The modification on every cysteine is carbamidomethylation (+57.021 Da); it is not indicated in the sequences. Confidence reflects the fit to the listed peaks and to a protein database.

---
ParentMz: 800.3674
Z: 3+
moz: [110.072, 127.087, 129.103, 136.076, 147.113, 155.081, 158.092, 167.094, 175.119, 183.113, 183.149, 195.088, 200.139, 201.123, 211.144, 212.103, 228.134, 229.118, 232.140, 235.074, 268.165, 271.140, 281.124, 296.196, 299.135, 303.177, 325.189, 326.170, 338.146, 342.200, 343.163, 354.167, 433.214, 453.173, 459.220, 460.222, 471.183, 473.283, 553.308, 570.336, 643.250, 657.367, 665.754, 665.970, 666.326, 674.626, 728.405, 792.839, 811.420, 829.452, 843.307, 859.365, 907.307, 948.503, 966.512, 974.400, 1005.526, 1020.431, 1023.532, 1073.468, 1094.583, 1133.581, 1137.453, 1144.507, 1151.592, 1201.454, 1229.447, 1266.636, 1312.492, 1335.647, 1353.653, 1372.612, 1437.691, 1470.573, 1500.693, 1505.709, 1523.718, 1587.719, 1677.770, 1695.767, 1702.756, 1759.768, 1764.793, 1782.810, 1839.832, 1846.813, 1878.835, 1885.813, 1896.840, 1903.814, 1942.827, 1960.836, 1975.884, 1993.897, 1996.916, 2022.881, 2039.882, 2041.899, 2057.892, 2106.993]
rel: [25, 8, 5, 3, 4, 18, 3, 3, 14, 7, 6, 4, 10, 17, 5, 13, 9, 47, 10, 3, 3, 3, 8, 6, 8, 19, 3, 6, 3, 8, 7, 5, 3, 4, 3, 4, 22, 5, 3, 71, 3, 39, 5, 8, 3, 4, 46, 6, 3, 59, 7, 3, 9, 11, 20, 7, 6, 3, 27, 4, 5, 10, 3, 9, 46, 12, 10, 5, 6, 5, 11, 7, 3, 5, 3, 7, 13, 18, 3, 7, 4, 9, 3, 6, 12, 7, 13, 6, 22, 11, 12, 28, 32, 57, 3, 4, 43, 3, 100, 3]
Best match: LDLPGGSGDSM[Oxidation]SN[Deamidated]GAGHTASPGIAGR 99%
Mods: oxidation on M11 and deamidation on N13
Calculated monoisotopic mass: 2398.0819 Da
Error: -0.6 ppm
Intensity explained: 77%
Bonds covered: 21 of 25
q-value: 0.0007
Residues the ladder does not order: L1-D2, S12-N13, G14-A15, G22-I23
Fragment matches: 110.072 -> immonium H, 127.087 -> int. PG-CO, 155.081 -> int. PG, 158.092 -> y1-NH3, 167.094 -> int. GH-CO, 175.119 -> y1, 183.149 -> int. LP-CO, 195.088 -> int. GH, 201.123 -> a2, 211.144 -> int. LP, 212.103 -> int. PGG, 229.118 -> b2, 232.140 -> y2, 235.074 -> int. SM[Oxidation], 268.165 -> int. LPG, 299.135 -> int. PGGS, 303.177 -> y3, 325.189 -> int. LPGG, 326.170 -> int. DLP, 342.200 -> b3, 471.183 -> int. PGGSGD, 473.283 -> y5, 570.336 -> y6, 657.367 -> y7, 728.405 -> y8, 829.452 -> y9, 948.503 -> y10-H2O, 966.512 -> y10, 1005.526 -> y11-H2O, 1023.532 -> y11, 1133.581 -> y13-H2O, 1151.592 -> y13, 1335.647 -> y15-H2O, 1353.653 -> y15, 1500.693 -> y16, 1523.718 -> y17-CH4SO, 1587.719 -> y17, 1695.767 -> y19-CH4SO, 1702.756 -> y18, 1759.768 -> y19, 1782.810 -> y20-CH4SO, 1839.832 -> y21-CH4SO, 1846.813 -> y20, 1885.813 -> y21-H2O, 1896.840 -> y22-CH4SO, 1903.814 -> y21, 1942.827 -> y22-H2O, 1960.836 -> y22, 1993.897 -> y23-CH4SO, 2039.882 -> y23-H2O, 2057.892 -> y23, 2106.993 -> y24-CH4SO

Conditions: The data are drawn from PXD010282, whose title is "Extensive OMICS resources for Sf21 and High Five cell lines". Species in the dataset: Spodoptera frugiperda and Trichoplusia ni. The peptides result from digestion with trypsin. Charge deconvolution was applied to those fragments whose charge was readable.